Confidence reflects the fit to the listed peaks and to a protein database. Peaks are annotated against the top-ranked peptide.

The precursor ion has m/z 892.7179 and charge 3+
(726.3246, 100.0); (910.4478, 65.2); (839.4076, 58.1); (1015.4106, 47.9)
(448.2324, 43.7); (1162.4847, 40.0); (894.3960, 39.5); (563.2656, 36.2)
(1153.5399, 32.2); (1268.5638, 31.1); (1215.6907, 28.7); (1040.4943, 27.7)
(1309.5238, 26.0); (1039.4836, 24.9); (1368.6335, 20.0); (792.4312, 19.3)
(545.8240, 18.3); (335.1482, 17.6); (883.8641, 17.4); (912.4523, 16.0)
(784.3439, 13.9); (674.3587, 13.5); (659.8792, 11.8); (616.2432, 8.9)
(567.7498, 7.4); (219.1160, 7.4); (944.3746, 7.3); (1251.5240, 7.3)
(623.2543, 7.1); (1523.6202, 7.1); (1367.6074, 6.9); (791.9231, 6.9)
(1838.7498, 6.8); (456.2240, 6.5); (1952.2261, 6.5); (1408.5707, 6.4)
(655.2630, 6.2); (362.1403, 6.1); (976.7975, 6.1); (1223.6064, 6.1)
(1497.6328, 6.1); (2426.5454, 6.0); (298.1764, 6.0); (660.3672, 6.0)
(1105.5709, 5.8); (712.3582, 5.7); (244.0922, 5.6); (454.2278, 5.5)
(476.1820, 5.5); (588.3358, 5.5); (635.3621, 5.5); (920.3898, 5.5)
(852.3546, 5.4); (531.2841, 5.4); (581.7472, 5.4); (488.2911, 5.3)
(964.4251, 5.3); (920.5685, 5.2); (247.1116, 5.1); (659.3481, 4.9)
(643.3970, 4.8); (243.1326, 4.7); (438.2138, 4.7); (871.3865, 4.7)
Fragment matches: 335.1482 (y(2)); 448.2324 (y(3)); 563.2656 (y(4)); 726.3246 (y(5)); 839.4076 (y(6)); 910.4478 (y(7)); 1039.4836 (y(8)); 1153.5399 (y(9)); 1268.5638 (y(10)); 1367.6074 (y(11)); 784.3439 (b(7)); 944.3746 (b(8)); 1015.4106 (b(9)); 1162.4847 (b(10)); 581.7472 (b(10)^2); 1309.5238 (b(11)); 655.2630 (b(11)^2); 1408.5707 (b(12)); 1523.6202 (b(13)); 883.8641 (b(15)^2); 1251.5240 (b(21)^2); 1497.6328 (y(12)-NH3); 298.1764 (b(3)-H2O); 871.3865 (parent-CH4SO^3); 219.1160 (int M(ox)V-CO); 243.1326 (int LE); 244.0922 (int NE); 247.1116 (int M(ox)V); 362.1403 (int M(ox)VD); 476.1820 (int M(ox)VDN); 1040.4943 (y(8) 13C)
Candidate peptides: {"TTLEHSDC(cam)AFM(ox)VDNEAIYDIC(cam)R": "very high"}
Chemical formula: C111H170N30O41S3; Theoretical neutral mass: 2675.1302 Da; Bonds covered: 15 of 21; Measured neutral mass: 2675.132 Da; Stretches of unproven order: T1-D7

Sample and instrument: Sample organism: Homo sapiens. The sample: material: peripheral blood mononuclear cell nuclear extract; treatment: none (nuclear proteome); extract: nuclear extract, FASP digest; method: label-free, UPS2 spike-in. Ion dissociation was performed by HCD.